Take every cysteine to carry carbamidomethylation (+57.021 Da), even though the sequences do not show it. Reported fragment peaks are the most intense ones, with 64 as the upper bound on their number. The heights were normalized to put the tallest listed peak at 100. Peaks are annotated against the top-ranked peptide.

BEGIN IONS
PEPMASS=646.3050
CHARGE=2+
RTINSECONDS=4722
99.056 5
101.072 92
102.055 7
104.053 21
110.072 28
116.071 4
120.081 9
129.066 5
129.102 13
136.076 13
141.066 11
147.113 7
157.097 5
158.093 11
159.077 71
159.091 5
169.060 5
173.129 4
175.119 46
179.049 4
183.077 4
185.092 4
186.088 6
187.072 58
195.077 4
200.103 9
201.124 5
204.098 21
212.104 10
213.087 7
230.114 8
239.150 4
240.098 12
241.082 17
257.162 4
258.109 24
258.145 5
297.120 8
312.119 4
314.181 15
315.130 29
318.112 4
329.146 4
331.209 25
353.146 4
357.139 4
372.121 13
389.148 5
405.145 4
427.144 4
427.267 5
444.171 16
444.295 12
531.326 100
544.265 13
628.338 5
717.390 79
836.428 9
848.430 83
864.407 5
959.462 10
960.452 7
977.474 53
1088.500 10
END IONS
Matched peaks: y1+ +R = 175.119 | y3+ +GV = 331.209 | y4+ +L = 444.295 | y5+ +S = 531.326 | y7+ +AD = 717.390 | y8+ +M = 848.430 | y9+ +E = 977.474 | b2+ +DA = 187.072 | b3+ +Q = 315.130 | b4+ +E = 444.171 | y1-NH3+ = 158.093 | y2-NH3+ = 257.162 | y3-NH3+ = 314.181 | y4-NH3+ = 427.267 | y6-H2O+ = 628.338 | y9-H2O+ = 959.462 | y9-NH3+ = 960.452 | y10-NH3+ = 1088.500 | y10-H2O++ = 544.265 | b2-H2O+ = 169.060 | b3-H2O+ = 297.120 | b4-NH3+ = 427.144 | a2+ = 159.077 | int GV-CO = 129.102 | int GV = 157.097 | int SL-CO = 173.129 | int AQ = 200.103 | int SL = 201.124 | int QE-CO = 230.114 | int QE-H2O = 240.098 | int QE = 258.109 | int SLG = 258.145 | int MAD = 318.112 | int AQE = 329.146 | int QEM = 389.148 | int MADS = 405.145 | imm(Q) = 101.072 | imm(E) = 102.055 | imm(M) = 104.053
Suggested sequence: DAQEMADSLGVR
Confidence in the match: 99%
Lower-ranked matches: none
Modified residues: none
Elemental formula: C51H86N16O21S
Error: +6.2 ppm
Explained intensity: 81%
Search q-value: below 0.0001
Residues the ladder does not order: D1-A2, A6-D7, G10-V11

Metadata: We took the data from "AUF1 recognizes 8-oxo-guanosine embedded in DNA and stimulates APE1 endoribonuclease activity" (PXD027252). This one is from Homo sapiens. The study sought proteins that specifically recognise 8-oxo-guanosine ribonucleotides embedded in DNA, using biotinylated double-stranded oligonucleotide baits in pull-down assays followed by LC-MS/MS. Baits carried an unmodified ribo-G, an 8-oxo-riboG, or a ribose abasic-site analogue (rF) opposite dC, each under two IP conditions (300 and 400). The protease here was trypsin. Fragmentation: HCD; instrument: Q Exactive.